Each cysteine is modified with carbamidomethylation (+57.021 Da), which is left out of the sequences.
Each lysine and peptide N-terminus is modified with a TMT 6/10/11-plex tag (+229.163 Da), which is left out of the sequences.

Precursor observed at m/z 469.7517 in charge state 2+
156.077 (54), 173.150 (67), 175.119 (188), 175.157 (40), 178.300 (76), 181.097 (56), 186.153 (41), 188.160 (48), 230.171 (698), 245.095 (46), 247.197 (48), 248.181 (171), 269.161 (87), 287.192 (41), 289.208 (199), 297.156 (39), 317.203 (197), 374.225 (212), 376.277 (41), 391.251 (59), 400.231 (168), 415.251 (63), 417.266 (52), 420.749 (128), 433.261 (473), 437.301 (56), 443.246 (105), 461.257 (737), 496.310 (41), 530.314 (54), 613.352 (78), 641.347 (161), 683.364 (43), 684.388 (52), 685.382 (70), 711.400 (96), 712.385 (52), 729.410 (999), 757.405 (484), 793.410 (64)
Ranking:
1) GSSM[+15.9949]GVR: 90%
Formula: C34[13C]4H68N11[15N]O13S
Matched intensity: 38%
Bond coverage: 4 of 6
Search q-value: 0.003
Residues whose order the peaks leave open: M4-V6
Matched peaks: 175.119 [y1], 230.171 [tag ion], 287.192 [b1], 374.225 [b2], 433.261 [a3], 443.246 [b3-H2O], 461.257 [b3]

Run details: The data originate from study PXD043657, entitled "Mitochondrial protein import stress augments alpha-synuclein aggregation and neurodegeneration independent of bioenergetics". The sample was obtained from Mus musculus. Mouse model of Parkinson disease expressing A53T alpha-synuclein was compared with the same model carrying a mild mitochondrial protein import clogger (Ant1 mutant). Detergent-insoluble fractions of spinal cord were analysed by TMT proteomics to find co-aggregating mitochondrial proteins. Recorded for this sample: material: spinal cord, Triton X-100 insoluble fraction; extract: 0.5% Triton X-100 insoluble fraction. The peptides result from digestion with trypsin. Acquisition instrument: Orbitrap Fusion Lumos.